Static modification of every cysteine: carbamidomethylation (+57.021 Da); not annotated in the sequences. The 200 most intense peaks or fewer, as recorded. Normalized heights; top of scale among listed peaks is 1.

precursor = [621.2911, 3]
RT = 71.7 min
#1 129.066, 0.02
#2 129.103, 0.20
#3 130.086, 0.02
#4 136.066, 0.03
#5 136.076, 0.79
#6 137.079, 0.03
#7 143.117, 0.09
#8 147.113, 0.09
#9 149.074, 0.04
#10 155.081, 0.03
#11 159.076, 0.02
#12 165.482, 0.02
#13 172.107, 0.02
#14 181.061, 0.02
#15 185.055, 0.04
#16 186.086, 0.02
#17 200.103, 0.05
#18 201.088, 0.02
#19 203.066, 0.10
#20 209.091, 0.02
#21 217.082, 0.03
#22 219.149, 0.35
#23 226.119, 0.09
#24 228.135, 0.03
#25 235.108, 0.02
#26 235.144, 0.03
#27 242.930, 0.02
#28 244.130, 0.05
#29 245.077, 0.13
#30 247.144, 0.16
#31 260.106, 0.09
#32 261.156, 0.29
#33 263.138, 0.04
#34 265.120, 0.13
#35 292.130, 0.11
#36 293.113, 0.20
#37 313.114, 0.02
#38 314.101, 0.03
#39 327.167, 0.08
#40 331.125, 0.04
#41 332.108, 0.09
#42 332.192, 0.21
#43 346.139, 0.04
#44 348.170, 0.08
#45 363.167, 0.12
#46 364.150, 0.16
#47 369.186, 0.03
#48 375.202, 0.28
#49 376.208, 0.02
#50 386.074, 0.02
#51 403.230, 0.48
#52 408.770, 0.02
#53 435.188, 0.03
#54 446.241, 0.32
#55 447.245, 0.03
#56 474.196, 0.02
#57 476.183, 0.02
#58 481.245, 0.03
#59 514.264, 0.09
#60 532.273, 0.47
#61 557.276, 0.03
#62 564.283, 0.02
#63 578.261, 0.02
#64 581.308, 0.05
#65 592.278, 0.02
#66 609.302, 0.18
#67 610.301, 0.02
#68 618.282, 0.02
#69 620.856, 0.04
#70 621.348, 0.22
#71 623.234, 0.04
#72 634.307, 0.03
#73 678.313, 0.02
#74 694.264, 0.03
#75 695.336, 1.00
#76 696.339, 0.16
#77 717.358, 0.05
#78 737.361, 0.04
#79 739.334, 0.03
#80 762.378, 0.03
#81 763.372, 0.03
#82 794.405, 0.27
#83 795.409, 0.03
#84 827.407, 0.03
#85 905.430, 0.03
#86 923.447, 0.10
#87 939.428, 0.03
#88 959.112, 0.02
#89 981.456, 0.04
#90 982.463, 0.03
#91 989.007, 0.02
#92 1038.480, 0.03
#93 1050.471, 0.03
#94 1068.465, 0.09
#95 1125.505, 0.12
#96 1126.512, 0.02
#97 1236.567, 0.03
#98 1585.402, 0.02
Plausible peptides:
1. FVQAYQSDEVYEAANK [99%]
Chemical formula: C83H120N20O29; Theoretical neutral mass: 1860.8530 Da; Error: -0.8 ppm; Explained intensity: 84%; Bond coverage: 14 of 15; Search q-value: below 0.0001; From protein: D-methionine-binding lipoprotein MetQ (metQ, Q8X8V9)
Assigned peaks: y1-H2O at 129.10; y1-NH3 at 130.09; Y immonium at 136.08; Y immonium iso1 at 137.08; y1 at 147.11; int. QA-CO at 172.11; int. SD-H2O at 185.06; int. AN at 186.09; int. QA at 200.10; int. EA at 201.09; int. SD at 203.07; int. DE-CO at 217.08; a2 at 219.15; int. VQ at 228.14; int. AY at 235.11; int. VY-CO at 235.14; y2-NH3 at 244.13; int. DE at 245.08; b2 at 247.14; y2 at 261.16; int. VY at 263.14; int. YE-CO at 265.12; int. YQ at 292.13; int. YE at 293.11; int. QSD-H2O at 313.11; int. SDE-H2O at 314.10; int. QSD at 331.13; int. SDE at 332.11; y3 at 332.19; int. YEA-H2O at 346.14; y6^2 at 348.17; int. QAY at 363.17; int. YEA at 364.15; b3 at 375.20; b3 iso1 at 376.21; y4 at 403.23; int. YEAA at 435.19; b4 at 446.24; b4 iso1 at 447.25; y5-H2O at 514.26; y5 at 532.27; a5 at 581.31; b5-NH3 at 592.28; b5 at 609.30; b5 iso1 at 610.30; y11-H2O^2 at 618.28; y6-NH3 at 678.31; y6 at 695.34; y6 iso1 at 696.34; b6 at 737.36; y7 at 794.41; y7 iso1 at 795.41; y8-H2O at 905.43; y8 at 923.45; b8 at 939.43; y9 at 1038.48; b9 at 1068.47; y10 at 1125.51; y10 iso1 at 1126.51

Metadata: The study covers Escherichia coli and Bacillus subtilis subsp. subtilis 6051-HGW. The sample: strain: K12; material: cells; medium: M9 minimal medium with glucose; treatment: glucose-2-13C labeling; dose: 0% 13C2 glucose (natural abundance). Proteins were digested with trypsin. Mass spectrometer: Q Exactive Plus. Fragmentation method: HCD.